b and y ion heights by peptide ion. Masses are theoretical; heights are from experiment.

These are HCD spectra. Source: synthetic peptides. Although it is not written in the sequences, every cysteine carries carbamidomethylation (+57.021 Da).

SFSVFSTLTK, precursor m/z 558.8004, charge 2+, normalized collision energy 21
147.113|3 y1
235.108|60 b2
248.160|4 y2
322.140|16 b3
348.700|1 y6^2
361.245|2 y3
398.234|1 y7^2
421.208|7 b4
441.750|5 y8^2
462.292|4 y4
515.284|4 y9^2
549.324|15 y5
568.277|3 b5
655.309|1 b6
696.393|56 y6
756.356|1 b7
795.461|18 y7
869.440|1 b8
882.493|100 y8
970.488|1 b9
1029.562|1 y9

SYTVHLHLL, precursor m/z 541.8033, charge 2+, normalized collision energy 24
132.102|3 y1
245.186|33 y2
251.103|40 b2
316.698|5 y5^2
352.150|25 b3
366.232|6 y6^2
382.245|21 y3
416.756|60 y7^2
419.714|56 b7^2
476.256|100 b8^2
495.329|20 y4
498.287|16 y8^2
588.278|12 b5
632.388|46 y5
701.362|13 b6
731.456|26 y6
832.504|62 y7
838.421|44 b7
951.505|4 b8
995.567|1 y8

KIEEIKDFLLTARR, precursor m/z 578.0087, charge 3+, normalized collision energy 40
175.119|100 y1
242.186|10 b2
371.229|4 b3
438.774|16 y7^2
496.288|4 y8^2
503.305|6 y4
560.335|11 y9^2
616.389|6 y5
616.877|12 y10^2
681.399|14 y11^2
745.920|28 y12^2
802.462|13 y13^2
876.541|7 y7

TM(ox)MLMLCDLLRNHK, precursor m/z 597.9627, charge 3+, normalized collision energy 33
147.113|53 y1
249.090|59 b2
284.172|14 y2
380.131|29 b3
390.746|10 y6^2
398.215|8 y3
528.274|27 y8^2
554.316|21 y4
584.816|55 y9^2
650.337|79 y10^2
667.400|20 y5
706.879|91 y11^2
772.399|100 y12^2
845.917|8 y13^2
895.511|14 y7
1055.542|30 y8
1168.625|22 y9
1299.666|7 y10

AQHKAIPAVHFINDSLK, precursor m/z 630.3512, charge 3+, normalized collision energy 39
147.113|100 y1
200.103|18 b2
233.132|9 b4^2
260.197|22 y2
325.193|5 b6^2
337.162|35 b3
347.229|31 y3
409.238|6 b8^2
462.256|11 y4
465.257|15 b4
487.259|30 y8^2
527.301|17 b10^2
536.294|40 b5
576.299|36 y5
600.835|7 b11^2
620.838|39 y11^2
649.378|30 b6
677.380|5 y12^2
689.383|37 y6
815.428|17 b15^2
817.468|13 b8
836.451|71 y7
916.536|15 b9
973.510|33 y8
1143.616|5 y10
1240.668|19 y11

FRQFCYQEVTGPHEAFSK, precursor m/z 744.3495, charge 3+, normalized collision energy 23
147.113|20 y1
234.145|20 y2
304.177|7 b2
381.213|7 y3
408.206|21 y7^2
436.717|29 y8^2
451.703|11 b6^2
452.250|10 y4
487.241|49 y9^2
515.732|31 b7^2
536.775|35 y10^2
579.304|9 b4
580.253|82 b8^2
601.296|11 y11^2
629.787|30 b9^2
665.325|6 y12^2
680.311|35 b10^2
708.822|11 b11^2
739.334|62 b5
815.405|44 y7
825.878|14 b13^2
826.872|9 y14^2
872.426|65 y8
890.399|17 b14^2
902.398|16 b6
925.918|11 b15^2
973.474|100 y9
999.452|24 b16^2
1030.456|22 b7
1042.968|17 b17^2
1072.542|29 y10
1159.499|42 b8
1201.585|21 y11
1258.567|19 b9
1359.615|10 b10
1416.636|5 b11

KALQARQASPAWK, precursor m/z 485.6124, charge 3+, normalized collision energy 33
147.113|83 y1
200.139|9 b2
251.145|2 y4^2
294.661|1 y5^2
313.223|4 b3
333.192|54 y2
334.714|3 b6^2
398.743|1 b7^2
404.229|4 y3
434.262|4 b8^2
472.259|2 y8^2
477.778|21 b9^2
501.282|19 y4
507.778|9 y9^2
512.319|2 b5
526.304|11 b10^2
561.823|35 b11^2
571.807|19 y10^2
588.314|4 y5
628.349|57 y11^2
654.862|7 b12^2
659.351|2 y6
663.867|100 y12^2
787.410|1 y7
796.479|1 b7
867.516|1 b8
943.511|1 y8
954.548|3 b9
1014.548|1 y9
1122.638|3 b11

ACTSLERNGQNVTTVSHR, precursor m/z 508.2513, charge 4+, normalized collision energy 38
175.119|46 y1
200.109|2 y3^2
232.075|29 b2
249.643|2 y4^2
300.167|3 y5^2
312.178|10 y2
350.690|3 y6^2
399.210|43 y3
498.278|36 y4
599.326|68 y5
619.295|2 b17^3
700.374|100 y6
749.379|9 y13^2
799.442|8 y7
805.922|9 y14^2
849.438|11 y15^2
913.485|6 y8

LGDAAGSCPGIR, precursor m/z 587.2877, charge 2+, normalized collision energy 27
171.113|7 b2
175.119|4 y1
286.140|31 b3
345.224|1 y3
357.177|17 b4
409.203|3 y8^2
428.214|13 b5
442.277|18 y4
444.721|3 y9^2
485.235|1 b6
502.235|2 y10^2
530.746|3 y11^2
572.267|2 b7
602.308|16 y5
689.340|19 y6
732.298|2 b8
746.361|100 y7
817.398|55 y8
888.436|16 y9
999.456|1 b11
1003.463|8 y10
1060.484|14 y11

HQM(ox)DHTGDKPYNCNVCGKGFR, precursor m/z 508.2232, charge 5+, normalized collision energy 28
175.119|17 y1
254.156|5 y4^2
266.125|19 b2
282.666|15 y5^2
333.127|47 b5^2
362.682|22 y6^2
366.504|6 y9^3
379.209|93 y3
383.650|20 b6^2
388.501|9 b10^3
412.216|16 y7^2
469.237|16 y8^2
469.675|14 b8^2
491.224|26 y12^3
507.304|14 y4
528.187|26 b4
533.722|26 b9^2
533.922|5 y13^3
549.253|65 y9^2
564.325|80 y5
572.228|23 b14^3
591.272|63 y15^3
605.251|17 b15^3
606.274|44 y10^2
624.954|100 y16^3
663.780|9 b11^2
687.806|22 y11^2
724.356|61 y6
736.332|52 y12^2
823.424|9 y7
886.404|8 y15^2